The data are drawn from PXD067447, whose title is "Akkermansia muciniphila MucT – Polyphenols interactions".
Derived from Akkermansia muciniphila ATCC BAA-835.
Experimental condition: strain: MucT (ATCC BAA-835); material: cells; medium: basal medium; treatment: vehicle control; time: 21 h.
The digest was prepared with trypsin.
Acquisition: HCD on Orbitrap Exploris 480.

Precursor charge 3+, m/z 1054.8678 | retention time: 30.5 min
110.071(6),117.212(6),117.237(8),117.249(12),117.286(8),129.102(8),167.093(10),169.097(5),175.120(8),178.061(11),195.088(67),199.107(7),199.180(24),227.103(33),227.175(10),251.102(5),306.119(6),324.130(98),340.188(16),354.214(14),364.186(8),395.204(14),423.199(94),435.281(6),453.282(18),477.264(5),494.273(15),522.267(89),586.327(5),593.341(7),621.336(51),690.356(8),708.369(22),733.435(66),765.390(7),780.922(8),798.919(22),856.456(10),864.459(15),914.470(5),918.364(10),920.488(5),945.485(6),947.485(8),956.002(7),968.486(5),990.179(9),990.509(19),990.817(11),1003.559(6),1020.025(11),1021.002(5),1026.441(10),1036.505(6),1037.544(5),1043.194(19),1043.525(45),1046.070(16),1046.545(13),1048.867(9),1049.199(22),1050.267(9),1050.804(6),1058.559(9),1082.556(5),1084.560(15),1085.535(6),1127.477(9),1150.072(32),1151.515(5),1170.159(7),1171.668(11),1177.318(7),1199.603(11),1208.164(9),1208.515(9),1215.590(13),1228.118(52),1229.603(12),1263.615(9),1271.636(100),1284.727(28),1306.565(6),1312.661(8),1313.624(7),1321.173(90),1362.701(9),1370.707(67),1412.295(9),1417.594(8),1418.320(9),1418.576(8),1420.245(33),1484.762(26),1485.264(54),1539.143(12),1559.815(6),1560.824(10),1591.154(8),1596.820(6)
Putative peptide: GHEVVVSGVMEQAKDNYAMLRDPVKSFR
Match confidence: confident
Precursor mass error: +2.1 ppm; Cleavages seen: 15 of 27; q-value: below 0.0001; Source protein: Transcription termination factor Rho (rho, B2UR37); Neutral mass: 3161.582 Da; Order not fixed by the main ion series: G1-H2, K14-D15, N16-D22, P23-F27
Annotation:
175.120: y1
733.435: y6
1596.820: y13
798.919: y13 2+
920.488: y15 2+
956.002: y16 2+
1020.025: y17 2+
1084.560: y18 2+
1150.072: y19 2+
1199.603: y20 2+
1228.118: y21 2+
1271.636: y22 2+
1321.173: y23 2+
1370.707: y24 2+
1420.245: y25 2+
1484.762: y26 2+
990.179: y26 3+
195.088: b2
324.130: b3
423.199: b4
522.267: b5
621.336: b6
708.369: b7
765.390: b8
864.459: b9
1215.590: b22 2+
494.273: y8-NH3 2+
947.485: y16-NH3 2+
1312.661: y23-NH3 2+
306.119: b3-H2O
690.356: b7-H2O
167.093: a2
395.204: a4
593.341: a6
1048.867: precursor-H2O 3+
1049.199: precursor-NH3 3+
110.071: imm H
990.509: y26 3+ iso1
1485.264: y26 2+ iso1